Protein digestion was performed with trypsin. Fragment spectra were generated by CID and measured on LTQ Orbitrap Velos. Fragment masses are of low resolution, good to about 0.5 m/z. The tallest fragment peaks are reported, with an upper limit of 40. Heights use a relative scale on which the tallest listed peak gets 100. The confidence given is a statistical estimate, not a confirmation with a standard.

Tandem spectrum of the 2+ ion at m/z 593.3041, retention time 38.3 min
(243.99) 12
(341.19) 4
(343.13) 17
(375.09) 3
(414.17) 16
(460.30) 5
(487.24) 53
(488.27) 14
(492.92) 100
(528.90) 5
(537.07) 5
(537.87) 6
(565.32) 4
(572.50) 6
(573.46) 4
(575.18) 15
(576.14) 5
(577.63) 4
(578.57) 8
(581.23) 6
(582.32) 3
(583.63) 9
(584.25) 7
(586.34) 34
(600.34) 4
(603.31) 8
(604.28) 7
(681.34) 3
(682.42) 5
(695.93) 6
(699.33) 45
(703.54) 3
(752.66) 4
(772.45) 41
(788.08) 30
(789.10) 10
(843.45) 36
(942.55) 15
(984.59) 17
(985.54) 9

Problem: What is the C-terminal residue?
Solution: Arginine, i.e. R.

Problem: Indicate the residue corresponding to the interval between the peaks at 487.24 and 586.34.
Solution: The distance between the peaks is 99.10, which fits the residue mass of valine (V), 99.07.

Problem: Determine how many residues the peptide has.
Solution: Its length is 11 residues.

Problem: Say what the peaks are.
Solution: 487.24 (y5) | 586.34 (y6 +V) | 772.45 (y7 +W) | 843.45 (y8 +A) | 942.55 (y9 +V) | 243.99 (b2 +DQ) | 343.13 (b3 +V) | 414.17 (b4 +A) | 600.34 (b5 +W) | 699.33 (b6 +V) | 681.34 (b6-18) | 682.42 (b6-17) | 584.25 (parent-18(2+)) | 488.27 (y5 13C)

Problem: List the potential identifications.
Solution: {"DQVAWVPASGR": 0.99}

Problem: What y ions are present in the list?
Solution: y5, y6, y7, y8 and y9.